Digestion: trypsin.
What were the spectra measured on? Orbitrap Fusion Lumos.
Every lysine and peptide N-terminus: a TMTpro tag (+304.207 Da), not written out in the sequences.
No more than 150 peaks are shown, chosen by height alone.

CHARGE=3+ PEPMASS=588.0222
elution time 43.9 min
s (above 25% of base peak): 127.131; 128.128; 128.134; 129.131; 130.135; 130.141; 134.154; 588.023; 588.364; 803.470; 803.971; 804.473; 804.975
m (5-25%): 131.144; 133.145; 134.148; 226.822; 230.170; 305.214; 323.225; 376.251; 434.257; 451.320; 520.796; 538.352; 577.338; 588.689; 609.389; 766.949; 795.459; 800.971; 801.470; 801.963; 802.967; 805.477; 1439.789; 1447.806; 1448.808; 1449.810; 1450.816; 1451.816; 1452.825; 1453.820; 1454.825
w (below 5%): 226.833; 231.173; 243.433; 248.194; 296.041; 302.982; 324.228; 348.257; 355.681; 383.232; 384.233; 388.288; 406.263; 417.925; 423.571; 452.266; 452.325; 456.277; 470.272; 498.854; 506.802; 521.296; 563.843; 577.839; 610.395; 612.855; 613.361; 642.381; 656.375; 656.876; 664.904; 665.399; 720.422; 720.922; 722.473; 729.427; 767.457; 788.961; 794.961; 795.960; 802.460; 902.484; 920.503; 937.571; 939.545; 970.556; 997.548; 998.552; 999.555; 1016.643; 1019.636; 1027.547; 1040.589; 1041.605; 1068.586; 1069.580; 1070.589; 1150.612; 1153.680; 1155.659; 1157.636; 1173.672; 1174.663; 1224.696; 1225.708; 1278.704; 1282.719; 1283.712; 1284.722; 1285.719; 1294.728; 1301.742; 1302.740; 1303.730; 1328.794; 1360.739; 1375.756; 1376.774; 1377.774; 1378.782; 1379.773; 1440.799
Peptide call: no confident match
Observed mass: 1761.045 Da